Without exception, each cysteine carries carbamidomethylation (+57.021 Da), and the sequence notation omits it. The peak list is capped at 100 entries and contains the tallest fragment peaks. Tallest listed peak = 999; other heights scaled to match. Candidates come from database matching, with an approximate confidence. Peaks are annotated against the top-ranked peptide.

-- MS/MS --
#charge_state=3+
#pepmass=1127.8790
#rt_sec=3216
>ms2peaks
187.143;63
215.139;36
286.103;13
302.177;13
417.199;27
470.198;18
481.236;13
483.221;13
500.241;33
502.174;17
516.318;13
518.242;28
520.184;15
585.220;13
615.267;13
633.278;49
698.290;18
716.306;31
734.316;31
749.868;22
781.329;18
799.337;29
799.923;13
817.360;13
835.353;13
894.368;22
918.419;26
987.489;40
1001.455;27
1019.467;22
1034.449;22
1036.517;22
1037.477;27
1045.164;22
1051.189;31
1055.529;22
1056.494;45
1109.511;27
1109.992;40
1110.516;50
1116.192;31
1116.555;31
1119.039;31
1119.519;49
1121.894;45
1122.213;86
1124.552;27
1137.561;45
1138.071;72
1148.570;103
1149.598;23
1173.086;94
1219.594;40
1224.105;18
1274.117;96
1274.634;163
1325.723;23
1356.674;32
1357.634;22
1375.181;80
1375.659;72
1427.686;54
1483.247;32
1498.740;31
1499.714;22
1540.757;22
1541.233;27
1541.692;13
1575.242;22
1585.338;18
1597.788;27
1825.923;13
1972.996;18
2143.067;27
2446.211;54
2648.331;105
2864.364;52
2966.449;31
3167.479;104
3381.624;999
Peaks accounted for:
516.318 y4
1148.570 y9
1219.594 y10 +A
1356.674 y11 +H
1427.686 y12 +A
1498.740 y13 +A
749.868 y13^2+
1597.788 y14 +V
1825.923 y16 +EV
1972.996 y17 +F
1036.517 y18^2+ +V
2143.067 y19 +A
1137.561 y20^2+ +M
1173.086 y21^2+ +A
2446.211 y22 +T
1274.117 y23^2+ +T
2648.331 y24 +T
1375.181 y25^2+ +T
2864.364 y26 +D
1540.757 y28^2+ +DT
3167.479 y29 +S
1056.494 y29^3+
215.139 b2 +TI
302.177 b3 +S
417.199 b4 +D
518.242 b5 +T
633.278 b6 +D
734.316 b7 +T
835.353 b8 +T
1037.477 b10 +TT
1575.242 y29-H2O^2+
500.241 b5-H2O
615.267 b6-H2O
716.306 b7-H2O
817.360 b8-H2O
918.419 b9-H2O
1019.467 b10-H2O
187.143 a2
1121.894 precursor-H2O^3+
1122.213 precursor-NH3^3+
3381.624 precursor
1138.071 y20^2+ isotope
Match: TISDTDTTTTAMAVFEVVAAHAPNEEYIVER
P(correct): 99%
Chemical formula: C146H229N37O53S
Precursor error: +2.1 ppm
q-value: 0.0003
Stretches of unproven order: T1-I2, E16-V17, P23-Y27, I28-R31

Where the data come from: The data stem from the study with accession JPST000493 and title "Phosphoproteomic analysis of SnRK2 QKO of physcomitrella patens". Phosphopeptide analysis by LC-MS/MS on a TripleTOF 5600; identification with Mascot and label-free quantification with Skyline. Experimental condition: organism: Physcomitrella patens. The digesting enzyme was trypsin. Instrument for these spectra: TripleTOF 5600.